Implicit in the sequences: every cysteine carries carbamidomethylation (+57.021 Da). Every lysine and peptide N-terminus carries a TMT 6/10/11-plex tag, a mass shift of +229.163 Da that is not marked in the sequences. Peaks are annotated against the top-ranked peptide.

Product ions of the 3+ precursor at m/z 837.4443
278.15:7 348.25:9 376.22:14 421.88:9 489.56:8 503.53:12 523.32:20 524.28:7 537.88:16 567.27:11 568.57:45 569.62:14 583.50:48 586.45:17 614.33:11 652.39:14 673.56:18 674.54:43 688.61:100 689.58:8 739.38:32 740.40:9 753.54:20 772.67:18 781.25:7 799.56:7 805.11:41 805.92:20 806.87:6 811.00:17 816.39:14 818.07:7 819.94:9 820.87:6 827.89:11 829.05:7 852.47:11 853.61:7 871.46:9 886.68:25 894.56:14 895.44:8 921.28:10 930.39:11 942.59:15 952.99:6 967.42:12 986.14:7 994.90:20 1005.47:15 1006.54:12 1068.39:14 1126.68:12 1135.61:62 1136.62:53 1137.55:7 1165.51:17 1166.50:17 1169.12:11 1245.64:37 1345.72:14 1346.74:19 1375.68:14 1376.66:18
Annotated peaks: 376.22 is y1+ +K; 523.32 is y2+ +F; 652.39 is y3+ +E; 739.38 is y4+ +S; 852.47 is y5+ +L; 967.42 is y6+ +D; 1135.61 is y8+ +PA; 568.57 is y8++; 1345.72 is y10+ +PL; 673.56 is y10++; 753.54 is y11++ +C; 567.27 is b3+ +TVH; 348.25 is b4++ +Q; 421.88 is b5++ +F; 1005.47 is b6+ +Y; 503.53 is b6++; 1165.51 is b7+ +C; 583.50 is b7++; 1375.68 is b9+ +PL; 688.61 is b9++; 772.67 is b11++ +PA; 886.68 is b13++ +DL; 930.39 is b14++ +S; 994.90 is b15++ +E; 1068.39 is b16++ +F; 524.28 is y2+ iso1; 740.40 is y4+ iso1; 853.61 is y5+ iso1; 1136.62 is y8+ iso1
Candidates, best first:
1. TVHQFYCPLPADLSEFK: 0.99
Mods: only the fixed ones | Calculated mass: 2509.3081 Da | Precursor error: +1.2 ppm | Matched intensity: 58% | Protein: Poly(A)-specific ribonuclease PARN (PARN, O95453) | Species: Homo sapiens | Termini: one end was not made by the enzyme

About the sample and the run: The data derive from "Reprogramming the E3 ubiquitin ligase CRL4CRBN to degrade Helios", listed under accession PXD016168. Source species: Homo sapiens. Sample details: run type: fraction series; strain: Jurkat; material: cells; health: T-cell acute lymphoblastic leukemia cell line; time: 4 hours; tmt channels: vehicle (DMSO) x3, ALV1 1 µM, ALV2 1 µM; fraction: 2. Enzymatic digestion was performed using trypsin. MS/MS on Orbitrap Fusion Lumos, fragmentation by CID. Fragment m/z values are accurate only to about 0.5.